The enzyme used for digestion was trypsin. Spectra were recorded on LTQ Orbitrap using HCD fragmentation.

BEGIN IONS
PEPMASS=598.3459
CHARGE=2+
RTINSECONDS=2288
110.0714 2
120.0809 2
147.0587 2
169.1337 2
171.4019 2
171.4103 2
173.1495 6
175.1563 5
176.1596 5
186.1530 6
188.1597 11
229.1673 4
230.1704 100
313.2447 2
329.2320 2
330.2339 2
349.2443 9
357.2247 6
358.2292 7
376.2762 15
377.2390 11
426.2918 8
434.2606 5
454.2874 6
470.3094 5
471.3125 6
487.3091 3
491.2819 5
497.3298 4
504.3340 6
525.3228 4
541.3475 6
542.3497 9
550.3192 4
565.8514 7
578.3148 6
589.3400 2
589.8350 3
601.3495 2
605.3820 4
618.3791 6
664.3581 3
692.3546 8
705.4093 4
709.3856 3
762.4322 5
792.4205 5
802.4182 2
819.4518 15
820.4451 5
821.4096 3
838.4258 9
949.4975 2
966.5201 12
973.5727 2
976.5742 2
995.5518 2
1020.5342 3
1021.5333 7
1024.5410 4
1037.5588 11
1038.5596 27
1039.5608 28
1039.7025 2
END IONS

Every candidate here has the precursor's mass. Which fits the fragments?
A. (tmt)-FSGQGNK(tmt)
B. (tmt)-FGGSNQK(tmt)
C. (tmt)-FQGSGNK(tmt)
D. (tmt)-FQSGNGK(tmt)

The answer is (tmt)-FGGSNQK(tmt), option B.

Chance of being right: 99%
Annotated peaks: 120.0809 (imm(F)), 230.1704 (intact tag), 349.2443 (a1), 376.2762 (y1), 377.2390 (b1), 434.2606 (b2), 487.3091 (y2-NH3), 491.2819 (b3), 504.3340 (y2), 550.3192 (a4), 578.3148 (b4), 589.3400 (precursor-H2O²⁺), 589.8350 (precursor-NH3²⁺), 601.3495 (y3-NH3), 618.3791 (y3), 664.3581 (a5), 692.3546 (b5), 705.4093 (y4), 762.4322 (y5), 819.4518 (y6)